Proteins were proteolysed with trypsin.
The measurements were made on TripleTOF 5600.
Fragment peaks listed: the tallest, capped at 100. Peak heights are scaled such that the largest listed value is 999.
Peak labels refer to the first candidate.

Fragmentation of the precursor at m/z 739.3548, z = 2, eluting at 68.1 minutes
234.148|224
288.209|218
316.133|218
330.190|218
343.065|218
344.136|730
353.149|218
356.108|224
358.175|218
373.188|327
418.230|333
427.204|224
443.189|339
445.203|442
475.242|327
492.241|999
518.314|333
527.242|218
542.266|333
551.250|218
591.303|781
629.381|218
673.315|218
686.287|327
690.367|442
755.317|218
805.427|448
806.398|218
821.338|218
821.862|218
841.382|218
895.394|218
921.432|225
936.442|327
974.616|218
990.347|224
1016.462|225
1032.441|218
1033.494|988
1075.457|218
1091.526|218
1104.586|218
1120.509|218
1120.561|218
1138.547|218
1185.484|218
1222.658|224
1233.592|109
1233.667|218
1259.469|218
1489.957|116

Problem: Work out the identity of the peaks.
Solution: y2 +SK (234.15); y5 +SGN (492.24); y6 +V (591.30); y7 +V (690.37); y9 +MD (936.44); y10 +P (1033.49); y11 +S (1120.51); b3 +[Gln->pyro-Glu]-QFV (358.18); b4 +S (445.20); b5 +P (542.27); b6 +M (673.32); y10-NH3 (1016.46); b4-H2O (427.20); internal SPM (316.13)

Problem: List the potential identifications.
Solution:
- [Gln->pyro-Glu]-QFVSPMDVVSGNSK - 99%

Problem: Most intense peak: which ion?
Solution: m/z 492.241 = y5; the last 5 residues (SGNSK), charge 1+.